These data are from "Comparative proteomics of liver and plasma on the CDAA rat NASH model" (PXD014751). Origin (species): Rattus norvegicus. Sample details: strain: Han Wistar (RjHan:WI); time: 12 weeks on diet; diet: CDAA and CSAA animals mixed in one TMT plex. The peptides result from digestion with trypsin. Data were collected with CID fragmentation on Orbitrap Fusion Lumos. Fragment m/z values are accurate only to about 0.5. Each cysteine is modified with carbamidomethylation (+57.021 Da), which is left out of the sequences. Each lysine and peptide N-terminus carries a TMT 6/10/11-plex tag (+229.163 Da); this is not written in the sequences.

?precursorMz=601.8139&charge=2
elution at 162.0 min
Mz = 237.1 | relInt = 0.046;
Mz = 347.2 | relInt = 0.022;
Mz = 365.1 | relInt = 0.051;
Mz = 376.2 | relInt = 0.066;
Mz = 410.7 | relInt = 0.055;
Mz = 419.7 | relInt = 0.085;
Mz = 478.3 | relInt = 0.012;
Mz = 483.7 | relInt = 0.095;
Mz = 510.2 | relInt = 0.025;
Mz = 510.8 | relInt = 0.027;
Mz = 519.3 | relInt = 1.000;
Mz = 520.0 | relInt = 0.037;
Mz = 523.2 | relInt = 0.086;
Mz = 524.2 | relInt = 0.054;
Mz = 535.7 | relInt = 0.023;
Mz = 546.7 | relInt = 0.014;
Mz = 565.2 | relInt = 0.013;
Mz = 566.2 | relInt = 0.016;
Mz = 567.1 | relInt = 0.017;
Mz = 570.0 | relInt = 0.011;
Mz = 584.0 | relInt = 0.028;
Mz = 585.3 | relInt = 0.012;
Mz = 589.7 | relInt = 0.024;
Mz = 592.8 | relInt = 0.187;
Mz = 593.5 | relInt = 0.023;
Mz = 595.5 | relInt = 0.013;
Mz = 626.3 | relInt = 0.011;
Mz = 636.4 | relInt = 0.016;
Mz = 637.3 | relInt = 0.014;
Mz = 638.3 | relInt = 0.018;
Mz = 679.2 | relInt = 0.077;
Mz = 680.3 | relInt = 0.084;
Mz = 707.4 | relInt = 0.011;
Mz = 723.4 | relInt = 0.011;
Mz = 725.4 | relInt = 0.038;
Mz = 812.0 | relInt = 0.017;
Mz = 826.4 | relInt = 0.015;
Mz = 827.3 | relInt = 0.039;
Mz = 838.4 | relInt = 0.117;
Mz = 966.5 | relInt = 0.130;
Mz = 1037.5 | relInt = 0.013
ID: SYSASIQAF
Confidence: secure, 99%
Chemical formula: C52[13C]4H84N11[15N]O17; Calculated monoisotopic mass: 1201.6182 Da; Share of listed intensity explained: 24%; Cleavages seen: 5 of 8; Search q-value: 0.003; Precursor neutral mass: 1201.613 Da; Specificity: one end was not made by the enzyme; Order not fixed by the main ion series: S1-A4
Annotated peaks: y2 237.1, y3 365.1, b4 638.3, b5 725.4, b6 838.4, b7 966.5, b8 1037.5, y3-18 347.2, b5-18 707.4, precursor-18^2 592.8